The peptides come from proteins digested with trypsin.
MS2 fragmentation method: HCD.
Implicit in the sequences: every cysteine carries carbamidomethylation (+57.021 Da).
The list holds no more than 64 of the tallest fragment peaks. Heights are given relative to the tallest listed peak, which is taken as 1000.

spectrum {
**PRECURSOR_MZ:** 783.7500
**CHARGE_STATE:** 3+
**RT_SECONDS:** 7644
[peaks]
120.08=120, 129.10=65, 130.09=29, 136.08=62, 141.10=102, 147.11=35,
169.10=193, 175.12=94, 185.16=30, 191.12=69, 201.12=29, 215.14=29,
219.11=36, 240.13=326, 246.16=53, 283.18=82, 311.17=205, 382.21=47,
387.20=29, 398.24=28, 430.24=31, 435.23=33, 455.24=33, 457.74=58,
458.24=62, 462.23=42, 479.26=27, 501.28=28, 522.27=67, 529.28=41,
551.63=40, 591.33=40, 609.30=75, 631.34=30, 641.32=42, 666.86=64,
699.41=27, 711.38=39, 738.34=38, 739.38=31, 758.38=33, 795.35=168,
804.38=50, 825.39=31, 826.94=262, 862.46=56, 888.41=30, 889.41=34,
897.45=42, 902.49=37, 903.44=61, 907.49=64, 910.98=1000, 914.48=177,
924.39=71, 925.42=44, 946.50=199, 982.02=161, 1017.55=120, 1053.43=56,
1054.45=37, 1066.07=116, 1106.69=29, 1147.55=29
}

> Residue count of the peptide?
The peptide is 23 residues long.

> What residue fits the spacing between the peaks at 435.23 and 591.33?
The residue matching the gap of 156.10 is arginine (R), residue mass 156.10.

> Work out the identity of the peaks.
120.08 -> imm F; 136.08 -> imm Y; 141.10 -> internal PA-CO; 169.10 -> internal PA; 175.12 -> y(1); 191.12 -> a(2); 219.11 -> b(2); 240.13 -> internal PAA; 311.17 -> internal PAAA; 387.20 -> b(4); 430.24 -> a(5); 435.23 -> y(3); 457.74 -> y(7) 2+; 458.24 -> b(5); 479.26 -> internal PAAAPA; 501.28 -> a(6); 522.27 -> y(8) 2+; 529.28 -> b(6); 591.33 -> y(4); 826.94 -> y(15) 2+; 862.46 -> y(16) 2+; 897.45 -> y(7)-NH3; 910.98 -> y(17) 2+; 914.48 -> y(7); 946.50 -> y(18) 2+; 982.02 -> y(19) 2+; 1017.55 -> y(20) 2+; 1066.07 -> y(21) 2+

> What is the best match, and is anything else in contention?
AFPAAAPAPGSAALLEPPERPYR (firm, 99%)

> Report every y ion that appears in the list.
y1, y3, y4, y7, y8, y15, y16, y17, y18, y19, y20 and y21.

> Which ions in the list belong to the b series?
b2, b4, b5 and b6.

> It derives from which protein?
Fibrosin-1-like protein (FBRSL1, Q9HCM7), residues 907 to 929.